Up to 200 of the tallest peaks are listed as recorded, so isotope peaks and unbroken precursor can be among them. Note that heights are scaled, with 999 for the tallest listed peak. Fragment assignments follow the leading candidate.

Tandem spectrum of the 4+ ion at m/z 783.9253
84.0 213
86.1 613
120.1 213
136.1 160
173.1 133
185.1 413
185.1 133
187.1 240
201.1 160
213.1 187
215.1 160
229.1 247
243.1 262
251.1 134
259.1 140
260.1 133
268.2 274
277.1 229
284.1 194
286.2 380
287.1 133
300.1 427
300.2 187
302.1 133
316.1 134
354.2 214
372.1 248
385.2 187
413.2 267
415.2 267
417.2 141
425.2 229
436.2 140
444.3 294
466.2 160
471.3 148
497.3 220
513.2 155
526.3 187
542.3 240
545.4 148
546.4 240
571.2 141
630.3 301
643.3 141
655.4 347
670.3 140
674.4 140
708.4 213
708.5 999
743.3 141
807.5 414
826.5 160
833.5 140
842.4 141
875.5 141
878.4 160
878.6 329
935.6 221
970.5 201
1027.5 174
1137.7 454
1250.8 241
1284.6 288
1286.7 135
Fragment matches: 444.3 y4+, 545.4 y5+ +T, 708.5 y6+ +Y, 807.5 y7+ +V, 878.6 y8+ +A, 935.6 y9+ +G, 1137.7 y11+ +DS, 1250.8 y12+ +L, 185.1 b2+ +LA, 300.1 b3+ +D, 413.2 b4+ +L, 526.3 b5+ +L, 655.4 b6+ +E, 1284.6 b11+, 842.4 b15++, 385.2 a4+, 86.1 L/I immonium, 136.1 Y immonium
Likeliest peptide: LADLLEENQEELATIEALDSGAVYTLALK
Chance of being right: 0.99
Modified residues: none
Precursor error: +19.0 ppm
Organism: Homo sapiens
Measured neutral mass: 3131.672 Da

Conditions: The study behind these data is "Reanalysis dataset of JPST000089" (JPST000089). The sample was taken from Homo sapiens. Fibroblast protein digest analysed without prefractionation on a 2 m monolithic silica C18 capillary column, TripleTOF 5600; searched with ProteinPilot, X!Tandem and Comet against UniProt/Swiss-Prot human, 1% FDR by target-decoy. Recorded for this sample: strain: TIG-120; material: dermal fibroblast cells. Proteins were cut into peptides with trypsin. Tandem mass spectra were obtained on TripleTOF 5600. MS2 resolution: low (0.5 m/z tolerance).